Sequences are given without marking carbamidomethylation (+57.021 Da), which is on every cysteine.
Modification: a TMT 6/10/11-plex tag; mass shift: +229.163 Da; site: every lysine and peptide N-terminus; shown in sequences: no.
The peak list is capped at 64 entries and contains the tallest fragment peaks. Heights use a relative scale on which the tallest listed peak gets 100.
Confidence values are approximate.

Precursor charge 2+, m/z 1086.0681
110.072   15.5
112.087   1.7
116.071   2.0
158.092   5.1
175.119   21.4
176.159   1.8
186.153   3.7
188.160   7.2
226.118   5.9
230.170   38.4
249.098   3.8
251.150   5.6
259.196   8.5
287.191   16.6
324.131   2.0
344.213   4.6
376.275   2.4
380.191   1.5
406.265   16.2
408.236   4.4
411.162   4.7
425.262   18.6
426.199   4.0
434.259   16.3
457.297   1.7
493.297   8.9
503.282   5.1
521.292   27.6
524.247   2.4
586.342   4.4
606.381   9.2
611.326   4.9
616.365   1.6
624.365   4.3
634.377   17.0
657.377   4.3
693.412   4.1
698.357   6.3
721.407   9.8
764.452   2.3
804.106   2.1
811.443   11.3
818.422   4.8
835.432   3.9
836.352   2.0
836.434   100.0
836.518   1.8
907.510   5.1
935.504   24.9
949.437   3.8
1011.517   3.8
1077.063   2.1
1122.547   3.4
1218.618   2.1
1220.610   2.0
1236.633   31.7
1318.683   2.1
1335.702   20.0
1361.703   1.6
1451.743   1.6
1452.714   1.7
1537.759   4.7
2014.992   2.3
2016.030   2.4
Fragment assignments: 175.119: y1 +R, 425.262: y3 +HL, 611.326: y5 +GE, 698.357: y6 +S, 811.443: y7 +I, 1011.517: y9 +AE, 1236.633: y11 +PQ, 1335.702: y12 +V, 1537.759: y14 +SD, 287.191: b1 +G, 434.259: b2 +F, 521.292: b3 +S, 634.377: b4 +L, 721.407: b5 +S, 836.434: b6 +D, 935.504: b7 +V, 158.092: y1-NH3, 408.236: y3-NH3, 1122.547: y10-NH3, 1218.618: y11-H2O, 1318.683: y12-NH3, 503.282: b3-H2O, 616.365: b4-H2O, 818.422: b6-H2O, 259.196: a1, 406.265: a2, 493.297: a3, 606.381: a4, 693.412: a5, 907.510: a7, 1077.063: p-H2O++, 226.118: internal-PQ, 251.150: internal-HL, 324.131: internal-GEH, 380.191: internal-EHL, 411.162: internal-SGEH, 426.199: internal-PQAE, 110.072: imm. H, 112.087: imm. R-NH3, 230.170: whole tag
Interpretation: GFSLSDVPQAEISGEHLR
ID confidence: 99%
Next best: -
Modifications: only the fixed ones; Molecular formula: C92[13C]4H152N25[15N]O31; Explained intensity: 88%; Backbone bonds with an ion: 13 of 17; Species: Mus musculus; Order not shown by the fragments: P8-Q9, A10-E11, G14-E15, H16-L17

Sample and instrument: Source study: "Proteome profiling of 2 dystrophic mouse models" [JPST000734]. Sample: Mus musculus. Experimental condition: strain: C57BL/6 background; material: tibialis anterior muscle; health: mixed: healthy and Duchenne muscular dystrophy models; multiplexed genotypes: wild type, mdx, mdx52 (3 mice each); fraction: IEF fraction 56. For digestion, trypsin was used. The instrument was Q Exactive, and the fragmentation method was HCD.